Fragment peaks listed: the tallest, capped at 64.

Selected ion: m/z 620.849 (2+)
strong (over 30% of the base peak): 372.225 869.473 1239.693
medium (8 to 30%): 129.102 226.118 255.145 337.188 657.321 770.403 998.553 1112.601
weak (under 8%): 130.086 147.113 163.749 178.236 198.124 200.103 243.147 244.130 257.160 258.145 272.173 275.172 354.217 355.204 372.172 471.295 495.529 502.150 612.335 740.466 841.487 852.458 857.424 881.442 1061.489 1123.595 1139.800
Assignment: KNEEGVLVPQK
Chance of being right: 99%
Modified residues: none
Matched intensity: 76%
Bonds covered: 8 of 10
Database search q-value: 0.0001
Taxon: Trichoplusia ni
Residues whose order the peaks leave open: G5-V6
Peak assignments: 129.10 y1-H2O+; 130.09 y1-NH3+; 147.11 y1+; 226.12 b2-NH3+; 243.15 b2+; 257.16 y2-H2O+; 258.15 y2-NH3+; 275.17 y2+; 354.22 y3-H2O+; 355.20 y3-NH3+; 372.23 y3+; 471.30 y4+; 612.34 precursor-NH3++; 657.32 b6+; 740.47 y7+; 770.40 b7+; 852.46 b8-NH3+; 869.47 b8+; 998.55 y9+; 1112.60 y10+

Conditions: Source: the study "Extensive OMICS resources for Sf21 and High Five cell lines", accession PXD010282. Species in the dataset: Spodoptera frugiperda and Trichoplusia ni. Sample details: strain: High Five; material: cells; extract: tryptic peptides, high pH reversed-phase prefractionated; method: MaxQuant Andromeda peak list, HCD FTMS. Digestion of the proteins employed trypsin. Fragment peaks have been charge-reduced to 1+ wherever their charge could be determined.